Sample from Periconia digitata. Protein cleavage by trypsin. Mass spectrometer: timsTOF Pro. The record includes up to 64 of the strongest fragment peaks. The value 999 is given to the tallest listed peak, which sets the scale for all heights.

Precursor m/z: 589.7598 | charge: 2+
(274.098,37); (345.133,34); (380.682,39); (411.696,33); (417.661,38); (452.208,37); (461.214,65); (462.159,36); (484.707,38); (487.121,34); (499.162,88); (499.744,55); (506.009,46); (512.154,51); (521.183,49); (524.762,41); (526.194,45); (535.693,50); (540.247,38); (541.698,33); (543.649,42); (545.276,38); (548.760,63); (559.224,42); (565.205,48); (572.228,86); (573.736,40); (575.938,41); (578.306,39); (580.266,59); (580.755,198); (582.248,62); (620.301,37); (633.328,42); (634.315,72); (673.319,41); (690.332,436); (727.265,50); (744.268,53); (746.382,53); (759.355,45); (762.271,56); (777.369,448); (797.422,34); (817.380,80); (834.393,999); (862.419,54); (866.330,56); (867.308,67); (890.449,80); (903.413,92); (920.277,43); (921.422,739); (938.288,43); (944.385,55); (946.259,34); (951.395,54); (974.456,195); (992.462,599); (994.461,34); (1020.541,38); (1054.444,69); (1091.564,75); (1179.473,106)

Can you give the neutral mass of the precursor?
The neutral mass is 1177.505 Da, from (m/z − 1.00728) × 2.

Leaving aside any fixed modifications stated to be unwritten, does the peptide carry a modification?
No modifications to list.

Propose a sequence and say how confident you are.
GEASGSGSELER, 0.99

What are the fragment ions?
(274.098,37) [unknown]; (345.133,34) [b4+]; (380.682,39) [y7-NH3++]; (411.696,33) [unknown]; (417.661,38) [unknown]; (452.208,37) [y9-H2O++]; (461.214,65) [y9++]; (462.159,36) [unknown]; (484.707,38) [unknown]; (487.121,34) [unknown]; (499.162,88) [unknown]; (499.744,55) [unknown]; (506.009,46) [unknown]; (512.154,51) [unknown]; (521.183,49) [unknown]; (524.762,41) [unknown]; (526.194,45) [unknown]; (535.693,50) [unknown]; (540.247,38) [unknown]; (541.698,33) [unknown]; (543.649,42) [unknown]; (545.276,38) [unknown]; (548.760,63) [unknown]; (559.224,42) [unknown]; (565.205,48) [unknown]; (572.228,86) [unknown]; (573.736,40) [unknown]; (575.938,41) [unknown]; (578.306,39) [unknown]; (580.266,59) [unknown]; (580.755,198) [precursor-H2O++]; (582.248,62) [unknown]; (620.301,37) [unknown]; (633.328,42) [y5+]; (634.315,72) [unknown]; (673.319,41) [y6-NH3+]; (690.332,436) [y6+]; (727.265,50) [unknown]; (744.268,53) [b9-H2O+]; (746.382,53) [unknown]; (759.355,45) [y7-H2O+]; (762.271,56) [b9+]; (777.369,448) [y7+]; (797.422,34) [unknown]; (817.380,80) [y8-NH3+]; (834.393,999) [y8+]; (862.419,54) [unknown]; (866.330,56) [unknown]; (867.308,67) [unknown]; (890.449,80) [unknown]; (903.413,92) [y9-H2O+]; (920.277,43) [unknown]; (921.422,739) [y9+]; (938.288,43) [unknown]; (944.385,55) [unknown]; (946.259,34) [unknown]; (951.395,54) [unknown]; (974.456,195) [y10-H2O+]; (992.462,599) [y10+]; (994.461,34) [unknown]; (1020.541,38) [unknown]; (1054.444,69) [unknown]; (1091.564,75) [unknown]; (1179.473,106) [unknown]

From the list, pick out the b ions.
b4 and b9.

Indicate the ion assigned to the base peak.
m/z 834.393 is labelled y8+, which refers to the last 8 residues (GSGSELER), charge 1+.

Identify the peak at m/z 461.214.
Peak m/z 461.214 -> y9++: the last 9 residues (SGSGSELER), charge 2+.

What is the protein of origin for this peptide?
AB hydrolase-1 domain-containing protein (PDIGIT_LOCUS2802, A0A9W4U6L7), residues 657 to 668.